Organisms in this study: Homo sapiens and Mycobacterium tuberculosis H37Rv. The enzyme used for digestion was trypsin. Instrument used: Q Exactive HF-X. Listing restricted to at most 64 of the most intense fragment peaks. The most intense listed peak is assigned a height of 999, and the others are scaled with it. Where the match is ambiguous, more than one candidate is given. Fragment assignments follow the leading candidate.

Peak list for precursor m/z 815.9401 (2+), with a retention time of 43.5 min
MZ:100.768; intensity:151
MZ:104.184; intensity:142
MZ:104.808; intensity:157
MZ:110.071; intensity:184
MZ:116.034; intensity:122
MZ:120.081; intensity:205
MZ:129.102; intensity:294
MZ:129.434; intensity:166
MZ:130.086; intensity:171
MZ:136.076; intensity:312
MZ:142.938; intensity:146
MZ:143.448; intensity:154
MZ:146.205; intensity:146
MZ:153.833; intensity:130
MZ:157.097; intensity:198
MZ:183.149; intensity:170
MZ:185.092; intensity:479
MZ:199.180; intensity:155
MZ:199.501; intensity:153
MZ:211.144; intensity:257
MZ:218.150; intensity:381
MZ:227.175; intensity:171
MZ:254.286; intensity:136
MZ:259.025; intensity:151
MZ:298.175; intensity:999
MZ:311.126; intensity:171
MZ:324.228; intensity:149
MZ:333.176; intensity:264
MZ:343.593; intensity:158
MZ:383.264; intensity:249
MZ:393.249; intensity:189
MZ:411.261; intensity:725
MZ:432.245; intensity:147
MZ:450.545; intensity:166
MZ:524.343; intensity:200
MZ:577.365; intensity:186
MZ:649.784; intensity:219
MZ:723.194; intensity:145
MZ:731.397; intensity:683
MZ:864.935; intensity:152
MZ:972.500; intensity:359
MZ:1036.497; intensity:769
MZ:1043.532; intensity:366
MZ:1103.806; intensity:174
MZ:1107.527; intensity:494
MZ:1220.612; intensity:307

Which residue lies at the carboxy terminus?
Lysine [K].

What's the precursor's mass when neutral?
1629.866 Da, where the mass equals 2 times (m/z − 1.00728).

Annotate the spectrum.
218.150 (y2), 333.176 (y3), 432.245 (y4), 731.397 (y7), 1036.497 (y10), 1107.527 (y11), 1220.612 (y12), 185.092 (b2), 298.175 (b3), 411.261 (b4), 524.343 (b5), 129.102 (y1-H2O), 130.086 (y1-NH3), 972.500 (y10-CH4SO), 1043.532 (y11-CH4SO), 393.249 (b4-H2O), 577.365 (b6-H2O), 157.097 (a2), 383.264 (a4), 183.149 (int(PI-CO)), 199.180 (int(IL-CO)), 211.144 (int(PI)), 227.175 (int(IL)), 324.228 (int(PIL))

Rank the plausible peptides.
1. SPILLAGM[Oxidation]TPTTVDAK, almost certain

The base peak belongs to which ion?
m/z: 298.175 | Ion: b3 | Description: the first 3 residues (SPI), charge 1+